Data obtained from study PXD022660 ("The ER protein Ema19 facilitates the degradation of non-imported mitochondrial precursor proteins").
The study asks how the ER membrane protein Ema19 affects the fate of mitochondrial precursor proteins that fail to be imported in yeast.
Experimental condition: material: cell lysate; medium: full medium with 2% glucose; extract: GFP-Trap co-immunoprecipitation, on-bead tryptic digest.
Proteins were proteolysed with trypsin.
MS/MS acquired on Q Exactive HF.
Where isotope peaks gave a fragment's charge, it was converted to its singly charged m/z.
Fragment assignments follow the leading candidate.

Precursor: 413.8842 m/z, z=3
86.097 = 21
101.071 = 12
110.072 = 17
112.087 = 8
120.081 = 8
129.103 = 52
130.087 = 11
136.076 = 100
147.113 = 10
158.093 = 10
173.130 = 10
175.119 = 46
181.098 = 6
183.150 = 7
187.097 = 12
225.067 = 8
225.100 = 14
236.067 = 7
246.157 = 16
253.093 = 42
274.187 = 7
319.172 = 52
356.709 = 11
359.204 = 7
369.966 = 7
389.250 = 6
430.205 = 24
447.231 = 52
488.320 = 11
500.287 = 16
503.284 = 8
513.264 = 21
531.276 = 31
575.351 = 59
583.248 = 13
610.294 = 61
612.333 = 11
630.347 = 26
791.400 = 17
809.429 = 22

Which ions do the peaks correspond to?
y(1) 175.119; y(3) 319.172; y(4) 447.231; y(5) 610.294; b(5) 531.276; b(6) 630.347; y(1)-NH3 158.093; y(4)-NH3 430.205; y(7)-NH3 791.400; b(5)-H2O 513.264; b(6)-H2O 612.333; a(5) 503.284; immonium Q 101.071; immonium R-NH3 112.087; immonium Y 136.076

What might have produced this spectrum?
KSESVVYQGSR
Confidence: secure, 99%

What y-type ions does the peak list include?
y1, y3, y4 and y5.

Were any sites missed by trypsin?
The sequence shows 1: after K1.